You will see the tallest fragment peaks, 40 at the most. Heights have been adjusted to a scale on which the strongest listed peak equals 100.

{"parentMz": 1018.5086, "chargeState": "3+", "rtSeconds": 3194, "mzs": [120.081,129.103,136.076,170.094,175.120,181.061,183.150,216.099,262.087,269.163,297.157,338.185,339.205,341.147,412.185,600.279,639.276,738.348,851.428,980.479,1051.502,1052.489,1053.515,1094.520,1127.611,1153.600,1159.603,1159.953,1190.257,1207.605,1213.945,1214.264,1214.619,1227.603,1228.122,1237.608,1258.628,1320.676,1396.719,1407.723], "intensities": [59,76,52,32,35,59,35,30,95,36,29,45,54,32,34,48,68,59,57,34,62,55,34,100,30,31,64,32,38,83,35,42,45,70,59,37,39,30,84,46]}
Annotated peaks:
ion	m/z
y(1)	175.120
y(5)	639.276
y(6)	738.348
y(7)	851.428
y(8)	980.479
y(9)	1094.520
y(10)	1207.605
y(11)	1320.676
y(12)	1407.723
y(21) 2+	1227.603
y(24) 2+	1396.719
b(2)	262.087
b(5)	600.279
b(22)-NH3 2+	1228.122
internal-PLQ	339.205
internal-QPD	341.147
imm Y	136.076
First choice: NM[+15.9949]PLQPDYEKSDVISILNELVGEYDR [0.90]
Formula: C133H209N33O47S | Calculated mass: 3052.4699 Da | Mass error: +11.1 ppm | Bonds covered: 11 of 25 | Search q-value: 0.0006 | Source protein: CDC48 cell division cycle protein family member (MMP0176, Q6M0U2) | Residues: 360-385 | Taxon: Methanococcus maripaludis | Observed mass: 3052.504 Da

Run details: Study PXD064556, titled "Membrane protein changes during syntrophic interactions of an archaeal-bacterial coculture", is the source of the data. The study covers Nitratidesulfovibrio vulgaris str. Hildenborough and Methanococcus maripaludis S2. Experimental condition: material: whole cells; medium: CCMA medium, anaerobic, 37 °C; time: stationary phase. Digestion: trypsin. Fragmentation by HCD; spectra measured on Orbitrap Exploris 480.